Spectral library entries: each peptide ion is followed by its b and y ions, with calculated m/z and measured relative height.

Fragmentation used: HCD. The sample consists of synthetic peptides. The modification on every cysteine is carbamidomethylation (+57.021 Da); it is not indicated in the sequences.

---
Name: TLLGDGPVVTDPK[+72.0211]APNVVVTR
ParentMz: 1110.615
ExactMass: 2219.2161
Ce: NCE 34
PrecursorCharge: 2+
x: [1152.674,784.468,1368.748,1467.817,1267.700,855.505,215.139,175.119,474.303,375.235,1663.938,276.167,1720.959,1055.621,753.414,852.483,576.840,573.372,1566.885,500.271,328.223,557.293,1893.008,1835.986,385.245]
intensity: [100.0,35.4,32.6,15.6,14.5,14.4,13.8,7.8,6.2,6.0,5.8,5.2,4.3,3.2,3.2,2.1,2.1,2.1,2.1,2.0,1.8,1.8,1.8,1.4,1.2]
ion: ["y10","y7","y12","y13","y11","y8","b2","y1","y4","y3","y15","y2","y16","y9","b8","b9","y10²⁺","y5","y14","b5","b3","b6","y18","y17","b4"]

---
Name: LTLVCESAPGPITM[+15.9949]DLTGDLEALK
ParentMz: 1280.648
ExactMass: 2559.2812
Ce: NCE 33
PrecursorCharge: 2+
x: [959.541,745.409,1074.568,846.457,328.223,147.113,215.139,331.234,573.361,427.292,260.197,716.365,688.388,460.277]
intensity: [100.0,69.0,63.7,62.4,60.7,58.1,52.2,51.1,48.0,34.2,27.6,26.1,24.2,17.5]
ion: ["y9","y7","y10","y8","b3","y1","b2","y3","y5","b4","y2","b6","y6","y4"]

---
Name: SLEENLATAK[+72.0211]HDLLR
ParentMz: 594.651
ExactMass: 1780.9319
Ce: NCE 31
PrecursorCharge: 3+
x: [201.123,653.373,924.526,175.119,1025.574,791.415,462.767,1096.611,516.314,853.489,513.291,548.809,288.203,427.248,401.287,330.166,459.209,1209.695,605.351,726.894]
intensity: [100.0,92.5,67.9,61.8,57.3,52.7,44.2,36.1,29.5,28.2,26.6,23.0,20.9,18.8,15.6,13.9,13.3,8.6,8.5,6.0]
ion: ["b2","y5","y7","y1","y8","y13²⁺","y7²⁺","y9","y4","y6","y8²⁺","y9²⁺","y2","y6²⁺","y3","b3","b4","y10","y10²⁺","y12²⁺"]

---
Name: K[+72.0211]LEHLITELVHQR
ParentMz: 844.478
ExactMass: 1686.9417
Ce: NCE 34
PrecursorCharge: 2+
x: [995.563,1108.647,882.479,1245.706,175.119,693.393,580.309,443.250,1374.749,440.236,314.207,652.389,781.432,623.357,539.305,806.477,687.878,303.178,1248.720,554.827,1036.567]
intensity: [100.0,77.0,56.8,36.9,33.9,31.2,30.8,20.8,19.9,19.7,18.4,16.3,15.8,11.2,10.7,9.9,9.9,9.7,5.7,4.6,4.5]
ion: ["y8","y9","y7","y10","y1","b5","b4","b3","y11","y3","b2","y5","y6","y10²⁺","y4","b6","y11²⁺","y2","b10","y9²⁺","b8"]

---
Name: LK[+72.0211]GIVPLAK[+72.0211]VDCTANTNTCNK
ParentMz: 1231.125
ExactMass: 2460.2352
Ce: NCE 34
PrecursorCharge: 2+
x: [371.229,314.207,484.313,583.381,261.156,147.113]
intensity: [100.0,49.8,35.9,12.4,6.0,4.9]
ion: ["b3","b2","b4","b5","y2","y1"]

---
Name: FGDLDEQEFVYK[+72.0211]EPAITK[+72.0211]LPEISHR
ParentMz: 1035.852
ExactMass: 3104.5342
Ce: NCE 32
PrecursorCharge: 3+
x: [738.389,320.124,1433.811,851.473,717.409,781.930,1152.637,1086.589,677.278,175.119,526.298,399.210,548.235,1672.738,1479.740,576.822,1840.828,1265.721,433.208,934.379,1013.054,205.097,963.520,312.178,1336.758]
intensity: [100.0,37.9,37.3,34.0,31.9,28.5,23.8,19.2,18.9,14.0,11.2,11.0,8.6,7.4,7.3,5.6,5.3,4.9,3.9,3.5,3.3,3.3,2.8,2.6,1.7]
ion: ["y6","b3","y12","y7","y12²⁺","y13²⁺","y9","y17²⁺","b6","y1","y8²⁺","y3","b5","b13","y24²⁺","y9²⁺","b15","y10","b4","b8","y16²⁺","b2","y15²⁺","y2","y11"]

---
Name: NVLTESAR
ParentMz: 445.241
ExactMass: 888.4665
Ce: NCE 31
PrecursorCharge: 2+
x: [676.362,563.278,214.119,462.231,333.188,175.119,327.203,282.143,246.156,557.293,775.431]
intensity: [100.0,55.1,41.6,11.2,9.0,8.1,4.6,1.6,1.2,0.4,0.1]
ion: ["y6","y5","b2","y4","y3","y1","b3","y5²⁺","y2","b5","y7"]

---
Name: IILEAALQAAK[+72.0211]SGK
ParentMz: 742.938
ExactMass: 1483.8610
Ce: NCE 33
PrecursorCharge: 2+
x: [227.175,1016.573,1258.700,633.357,874.499,1145.616,945.536,761.415,291.166,491.282,340.259,562.320,147.113,611.376,204.134,469.302,724.460,540.339,473.272,381.211]
intensity: [100.0,69.2,66.8,58.3,55.3,54.9,53.4,43.4,36.7,31.8,30.7,30.2,14.5,13.4,8.3,7.3,6.2,4.6,3.9,3.2]
ion: ["b2","y10","y12","y6","y8","y11","y9","y7","y3","y4","b3","y5","y1","b6","y2","b4","b7","b5","y9²⁺","y7²⁺"]

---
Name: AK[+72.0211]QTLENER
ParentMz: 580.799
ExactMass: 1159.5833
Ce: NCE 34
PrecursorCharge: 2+
x: [889.437,761.379,272.160,660.331,547.247,418.204,175.119,400.219,304.162,545.280,501.267,1089.553,614.351,330.669,445.222,986.479]
intensity: [100.0,64.7,40.0,21.0,20.1,14.1,11.4,5.8,3.5,2.9,1.8,0.7,0.4,0.3,0.2,0.2]
ion: ["y7","y6","b2","y5","y4","y3","y1","b3","y2","y8²⁺","b4","y8","b5","y5²⁺","y7²⁺","b8"]

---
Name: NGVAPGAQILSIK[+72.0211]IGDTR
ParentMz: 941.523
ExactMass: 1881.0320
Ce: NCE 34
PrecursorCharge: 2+
x: [1540.869,276.167,271.140,961.531,1074.615,172.072,1187.699,761.415,1315.758,1611.906,770.938,175.119,1443.817,448.215,874.499,561.299,342.177,1386.795,806.457,808.431,391.194,695.347]
intensity: [100.0,71.5,70.4,58.3,55.4,34.2,31.0,26.2,22.5,21.7,21.7,20.7,18.0,15.3,11.8,10.9,9.7,7.6,7.3,4.2,2.4,1.8]
ion: ["y14","y2","b3","y8","y9","b2","y10","y6","y11","y15","y14²⁺","y1","y13","y4","y7","y5","b4","y12","y15²⁺","b9","y3","b8"]

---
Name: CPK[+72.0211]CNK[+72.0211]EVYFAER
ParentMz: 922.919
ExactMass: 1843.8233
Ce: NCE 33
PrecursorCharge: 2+
x: [175.119,1227.600,913.441,685.330,522.267,1113.557,375.199]
intensity: [100.0,49.2,39.3,38.5,30.0,26.5,21.1]
ion: ["y1","y9","y7","y5","y4","y8","y3"]